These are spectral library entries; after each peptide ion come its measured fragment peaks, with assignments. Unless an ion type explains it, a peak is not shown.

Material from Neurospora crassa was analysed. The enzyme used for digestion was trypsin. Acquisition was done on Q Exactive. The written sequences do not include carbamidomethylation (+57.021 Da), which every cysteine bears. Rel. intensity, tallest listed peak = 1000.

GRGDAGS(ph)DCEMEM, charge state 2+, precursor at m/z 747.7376
102.056=357 = immonium E
104.053=554 = immonium M
133.043=173 = immonium C(cam)
150.058=409 = y1
261.091=1000 = y2-H2O
290.080=115 = int(CE)
386.179=250 = b4
429.663=120 = b9-H3PO4^2
494.182=215 = b10-H3PO4^2
583.257=96 = b7-H3PO4
698.283=442 = b8-H3PO4
858.315=126 = b9-H3PO4
987.358=480 = b10-H3PO4
1118.401=134 = b11-H3PO4
Confidence in the match: almost certain, 99%

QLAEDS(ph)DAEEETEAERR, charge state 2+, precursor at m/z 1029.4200
101.072=127 = a1
112.087=116 = immonium R-NH3
175.119=650 = y1
201.087=154 = int(AE)
214.156=141 = a2
224.140=137 = b2-H2O
242.151=112 = b2
295.177=89 = b3-H2O
331.221=287 = y2
531.301=157 = y4
539.245=187 = b5-H2O
610.282=1000 = y10^2
667.793=133 = y11^2
702.305=496 = y12-H3PO4^2
759.816=163 = y13-H3PO4^2
859.858=153 = y15-H3PO4^2
873.410=136 = y7-NH3
980.435=473 = precursor-H3PO4^2
1002.458=106 = y8-NH3
1219.561=121 = y10
Confidence in the match: almost certain, 99%